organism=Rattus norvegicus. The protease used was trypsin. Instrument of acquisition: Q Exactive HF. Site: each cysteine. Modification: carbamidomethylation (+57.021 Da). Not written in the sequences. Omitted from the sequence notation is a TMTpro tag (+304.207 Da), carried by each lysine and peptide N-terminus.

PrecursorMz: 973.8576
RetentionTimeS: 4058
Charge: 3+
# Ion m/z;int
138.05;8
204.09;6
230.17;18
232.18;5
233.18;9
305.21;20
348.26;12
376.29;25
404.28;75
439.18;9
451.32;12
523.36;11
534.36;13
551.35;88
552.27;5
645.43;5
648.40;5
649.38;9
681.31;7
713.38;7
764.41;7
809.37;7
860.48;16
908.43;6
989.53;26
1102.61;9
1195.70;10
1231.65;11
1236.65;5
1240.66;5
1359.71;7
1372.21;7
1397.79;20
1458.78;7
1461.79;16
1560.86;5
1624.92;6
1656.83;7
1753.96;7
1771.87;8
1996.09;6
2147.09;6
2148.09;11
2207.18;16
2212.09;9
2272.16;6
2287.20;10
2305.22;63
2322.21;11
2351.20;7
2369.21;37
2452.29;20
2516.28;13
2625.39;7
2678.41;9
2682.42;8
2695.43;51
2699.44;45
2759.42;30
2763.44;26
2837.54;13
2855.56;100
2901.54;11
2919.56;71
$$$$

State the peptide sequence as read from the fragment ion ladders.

In neutral form, the 3+ precursor at m/z 973.8576 has a mass of 2918.551 Da.

y ions, from the C-terminus, starting at water plus a proton (19.018):
y1 451.32: +432.30 = K(+304.21)
y3 713.38: +262.06 = possibly D + M(+15.99)
y ion 1461.79: +748.41 = an unassigned stretch
y ion 1560.86: +99.07 = V
y ion 2272.16: +711.30 = an unassigned stretch
y ion 2369.21: +97.05 = P
y ion 2516.28: +147.07 = F
End of the y ladder to MH+: 403.28 = V with the terminal +304.21

The b series goes from the N-terminus, and its starting value is a proton (1.007):
b1 404.28: +403.27 = V with the terminal +304.21
b2 551.35: +147.07 = F
b3 648.40: +97.05 = P
b5 860.48: +212.08 = possibly D + P
b6 989.53: +129.05 = E
b7 1102.61: +113.08 = L/I
b8 1231.65: +129.04 = E
b9 1359.71: +128.06 = Q
b10 1458.78: +99.07 = V
b ion 2207.18: +748.40 = an unassigned stretch
b ion 2322.21: +115.03 = D
Gap between the last b ion and the whole peptide (MH+, less water): 579.34 = possibly K(+304.21) + M(+15.99)

Given the precursor mass, the b ion at 2322.21 and the y ion at 451.32 break bonds that are 147.04 apart: M(+15.99)

So far the sequence reads VFP{212.08}ELEQV{748.40}DM[Oxidation]K, with masses in place of the unread parts. I and L are not distinguished.

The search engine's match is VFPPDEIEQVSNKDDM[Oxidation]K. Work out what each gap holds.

- PD: calculated 212.080, observed 212.08
- SNK[TMTpro]D: calculated 748.404, observed 748.40
Calculated mass 2918.552 Da; observed 2918.551 Da.

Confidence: secure
Annotated peaks: 551.35: b2; 404.28: b1; 2919.56: prec; 2305.22: y15-CH4SO; 2369.21: y15; 989.53: b6; 376.29: a1; 2452.29: y16-CH4SO; 305.21: tag ion; 1397.79: y7-CH4SO; 2207.18: b14; 1461.79: y7; 860.48: b5; 534.36: y2-CH4SO; 2516.28: y16; 451.32: y1; 2322.21: b15; 523.36: a2; 1231.65: b8; 1102.61: b7; 649.38: y3-CH4SO; 439.18: internal PPDE; 2351.20: y15-H2O; 681.31: internal PPDEIE; 713.38: y3; 1359.71: b9; 764.41: y4-CH4SO; 1753.96: y10-CH4SO; 1458.78: b10; 1624.92: y9-CH4SO; 2272.16: y14; 1996.09: y12-CH4SO; 1560.86: y8; 648.40: b3; 552.27: internal PPDEI